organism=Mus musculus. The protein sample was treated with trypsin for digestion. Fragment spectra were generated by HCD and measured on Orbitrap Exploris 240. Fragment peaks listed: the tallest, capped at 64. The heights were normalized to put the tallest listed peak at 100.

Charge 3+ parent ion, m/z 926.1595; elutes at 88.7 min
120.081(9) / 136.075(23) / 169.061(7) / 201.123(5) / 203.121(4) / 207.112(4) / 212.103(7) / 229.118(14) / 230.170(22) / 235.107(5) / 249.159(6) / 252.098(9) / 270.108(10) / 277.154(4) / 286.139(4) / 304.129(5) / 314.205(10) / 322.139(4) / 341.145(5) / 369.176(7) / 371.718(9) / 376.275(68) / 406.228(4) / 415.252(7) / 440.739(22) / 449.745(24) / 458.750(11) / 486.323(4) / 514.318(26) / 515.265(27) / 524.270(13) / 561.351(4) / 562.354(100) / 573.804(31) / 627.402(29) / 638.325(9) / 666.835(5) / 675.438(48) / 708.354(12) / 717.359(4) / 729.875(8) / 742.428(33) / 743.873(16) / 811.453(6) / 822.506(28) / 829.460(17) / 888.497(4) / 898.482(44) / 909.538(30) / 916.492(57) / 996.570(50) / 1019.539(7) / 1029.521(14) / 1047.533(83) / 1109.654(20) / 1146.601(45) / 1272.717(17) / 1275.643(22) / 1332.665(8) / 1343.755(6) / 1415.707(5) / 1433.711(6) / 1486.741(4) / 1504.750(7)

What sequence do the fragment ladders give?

Neutral precursor mass: 2775.457 Da, from m/z 926.1595 at charge 3+.

y series, reading in from the C-terminus, initial value water plus a proton (19.018):
y1 376.275: +357.257 = K(+229.16)
y2 562.354: +186.079 = W
y3 675.438: +113.084 = L/I
y4 822.506: +147.068 = F
y5 909.538: +87.032 = S
y6 996.570: +87.032 = S
y7 1109.654: +113.084 = L/I
y8 1272.717: +163.063 = Y
y9 1343.755: +71.038 = A
Intact peptide (MH+) less the final y ion: 1432.71 = residues not identified by this step

Series: b; read from: N-terminus; start: a proton (1.007):
b2 415.252: +414.245 = tentatively A + N, or G + Q, after taking off the terminal +229.16, order unknown
b3 514.318: +99.066 = V
b4 627.402: +113.084 = L/I
b5 742.428: +115.026 = D
b6 829.460: +87.032 = S
b7 916.492: +87.032 = S
b8 1047.533: +131.041 = M
b9 1146.601: +99.068 = V
b10 1275.643: +129.042 = E
b11 1332.665: +57.022 = G
b12 1433.711: +101.046 = T
b13 1504.750: +71.039 = A

Putting the steps together: {414.245}VLDSSMVEGTAYLSSFLWK[+229.1629]. This is not a full sequence. I and L are not distinguished.

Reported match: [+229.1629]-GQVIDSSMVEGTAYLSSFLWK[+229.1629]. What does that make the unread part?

The gap of 414.245 is [+229.1629]-GQ, calculated 414.243.
Peptide mass: 2775.456 Da (calculated).

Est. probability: 99%
Ions assigned: imm F 120.081, imm Y 136.075, internal-LS 201.123, internal-AY-CO 207.112, internal-ID 229.118, whole tag 230.170, internal-AY 235.107, internal-YL-CO 249.159, internal-YL 277.154, internal-VEG 286.139, internal-SSF-H2O 304.129, internal-SSF 322.139, y1 376.275, b2 415.252, a3 486.323, b3 514.318, y2 562.354, b4 627.402, y3 675.438, b5 742.428, b6-H2O 811.453, y4 822.506, b6 829.460, a7 888.497, b7-H2O 898.482, y5 909.538, b7 916.492, y6 996.570, a8 1019.539, b8-H2O 1029.521, b8 1047.533, y7 1109.654, b9 1146.601, y8 1272.717, b10 1275.643, b11 1332.665, y9 1343.755, b12-H2O 1415.707, b12 1433.711, b13-H2O 1486.741, b13 1504.750